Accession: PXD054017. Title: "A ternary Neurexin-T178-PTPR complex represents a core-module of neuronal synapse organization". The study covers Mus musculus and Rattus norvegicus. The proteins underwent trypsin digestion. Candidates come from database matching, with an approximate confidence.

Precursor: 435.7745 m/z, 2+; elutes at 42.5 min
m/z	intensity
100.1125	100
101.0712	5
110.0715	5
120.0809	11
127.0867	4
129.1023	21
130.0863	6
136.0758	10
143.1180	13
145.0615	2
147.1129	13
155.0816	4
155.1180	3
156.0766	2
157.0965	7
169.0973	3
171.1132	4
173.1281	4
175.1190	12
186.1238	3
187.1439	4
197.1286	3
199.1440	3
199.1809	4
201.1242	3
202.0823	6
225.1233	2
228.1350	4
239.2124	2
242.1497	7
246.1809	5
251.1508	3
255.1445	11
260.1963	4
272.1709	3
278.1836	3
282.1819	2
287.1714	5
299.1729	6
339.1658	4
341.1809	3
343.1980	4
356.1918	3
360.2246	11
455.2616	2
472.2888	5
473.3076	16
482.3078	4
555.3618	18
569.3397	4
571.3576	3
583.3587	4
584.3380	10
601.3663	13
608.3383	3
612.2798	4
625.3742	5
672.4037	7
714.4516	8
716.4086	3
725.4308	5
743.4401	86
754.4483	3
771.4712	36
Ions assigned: 101.0712 imm(Q), 129.1023 a(2), 130.0863 y(1)-NH3, 147.1129 y(1), 157.0965 b(2), 246.1809 y(2), 299.1729 int(GLQ), 343.1980 y(3)-NH3, 356.1918 int(QLN), 360.2246 y(3), 455.2616 int(QLNV), 473.3076 y(4), 584.3380 y(5)-NH3, 601.3663 y(5), 608.3383 b(6)-NH3, 714.4516 y(6), 754.4483 y(7)-NH3, 771.4712 y(7)
Proposed peptide: VGLQLNVK
How sure: 99%
Precursor error: +1.1 ppm
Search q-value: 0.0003
Measured neutral mass: 869.534 Da
Stretches of unproven order: none